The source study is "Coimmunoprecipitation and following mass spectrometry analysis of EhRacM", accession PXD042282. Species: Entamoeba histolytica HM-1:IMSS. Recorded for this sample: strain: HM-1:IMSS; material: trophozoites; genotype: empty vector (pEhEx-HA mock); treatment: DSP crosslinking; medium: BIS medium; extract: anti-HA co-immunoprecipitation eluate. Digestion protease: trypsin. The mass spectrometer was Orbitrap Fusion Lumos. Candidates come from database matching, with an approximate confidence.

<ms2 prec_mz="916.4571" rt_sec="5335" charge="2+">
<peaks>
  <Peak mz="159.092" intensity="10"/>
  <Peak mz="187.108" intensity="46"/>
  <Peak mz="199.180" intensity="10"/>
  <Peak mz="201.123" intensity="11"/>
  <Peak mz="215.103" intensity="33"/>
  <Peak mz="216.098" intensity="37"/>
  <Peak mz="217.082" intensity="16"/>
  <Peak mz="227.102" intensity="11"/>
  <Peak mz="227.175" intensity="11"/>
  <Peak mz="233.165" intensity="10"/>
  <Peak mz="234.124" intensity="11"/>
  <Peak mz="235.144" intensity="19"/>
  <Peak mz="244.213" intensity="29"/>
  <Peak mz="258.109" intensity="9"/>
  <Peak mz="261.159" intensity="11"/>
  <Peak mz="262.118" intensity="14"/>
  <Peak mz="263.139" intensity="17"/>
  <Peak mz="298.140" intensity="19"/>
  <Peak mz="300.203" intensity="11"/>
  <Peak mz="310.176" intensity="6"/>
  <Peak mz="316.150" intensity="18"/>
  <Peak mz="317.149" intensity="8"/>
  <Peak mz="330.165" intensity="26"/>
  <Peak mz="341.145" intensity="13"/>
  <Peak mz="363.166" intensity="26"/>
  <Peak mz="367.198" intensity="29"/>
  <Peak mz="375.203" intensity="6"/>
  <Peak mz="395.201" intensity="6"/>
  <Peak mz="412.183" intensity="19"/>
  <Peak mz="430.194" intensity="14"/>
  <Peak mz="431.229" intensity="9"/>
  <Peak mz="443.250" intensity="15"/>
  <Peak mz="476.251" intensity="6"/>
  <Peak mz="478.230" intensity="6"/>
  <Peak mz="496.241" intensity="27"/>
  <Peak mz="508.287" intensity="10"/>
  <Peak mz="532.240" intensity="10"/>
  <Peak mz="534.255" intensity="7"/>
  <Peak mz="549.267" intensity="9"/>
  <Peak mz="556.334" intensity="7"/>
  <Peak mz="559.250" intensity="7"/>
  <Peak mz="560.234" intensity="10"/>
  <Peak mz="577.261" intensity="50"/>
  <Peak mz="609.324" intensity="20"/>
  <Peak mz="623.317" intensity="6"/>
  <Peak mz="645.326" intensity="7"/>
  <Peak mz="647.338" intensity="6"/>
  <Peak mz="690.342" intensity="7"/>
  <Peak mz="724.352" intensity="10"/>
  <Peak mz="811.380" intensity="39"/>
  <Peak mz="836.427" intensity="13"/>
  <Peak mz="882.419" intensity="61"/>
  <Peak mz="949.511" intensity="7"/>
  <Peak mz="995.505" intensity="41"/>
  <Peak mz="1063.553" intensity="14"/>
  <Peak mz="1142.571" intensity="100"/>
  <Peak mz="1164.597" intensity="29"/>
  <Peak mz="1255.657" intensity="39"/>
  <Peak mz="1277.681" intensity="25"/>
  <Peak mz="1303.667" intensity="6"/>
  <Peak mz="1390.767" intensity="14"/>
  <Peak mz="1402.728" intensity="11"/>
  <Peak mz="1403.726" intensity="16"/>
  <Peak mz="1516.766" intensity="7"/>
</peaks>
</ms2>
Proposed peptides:
1. DVTNFIFLASDIEGYK | 99%
Modified residues: none
Molecular formula: C85H126N18O27
Precursor mass error: -2.4 ppm
Share of listed intensity explained: 67%
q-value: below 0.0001
Residues the ladder does not order: D1-V2, Y15-K16
Peak annotations: 310.176 -> y2; 367.198 -> y3; 496.241 -> y4; 609.324 -> y5; 724.352 -> y6; 811.380 -> y7; 882.419 -> y8; 995.505 -> y9; 1142.571 -> y10; 1255.657 -> y11; 1402.728 -> y12; 1516.766 -> y13; 215.103 -> b2; 316.150 -> b3; 430.194 -> b4; 577.261 -> b5; 690.342 -> b6; 478.230 -> y4-H2O; 298.140 -> b3-H2O; 412.183 -> b4-H2O; 559.250 -> b5-H2O; 560.234 -> b5-NH3; 187.108 -> a2; 549.267 -> a5; 201.123 -> internal VT; 216.098 -> internal TN; 233.165 -> internal FI-CO; 234.124 -> internal NF-CO; 261.159 -> internal FI; 262.118 -> internal NF; 363.166 -> internal TNF; 375.203 -> internal NFI; 476.251 -> internal TNFI; 1403.726 -> y12 iso1
Another precursor seems to contribute: SEILLLTNIVNDIGYR (2+, m/z 917.01): 217.082 -> b2; 330.165 -> b3; 395.201 -> y3; 443.250 -> b4; 508.287 -> y4; 556.334 -> b5; 623.317 -> y5; 836.427 -> y7; 949.511 -> y8; 1063.553 -> y9; 1164.597 -> y10; 1277.681 -> y11; 1390.767 -> y12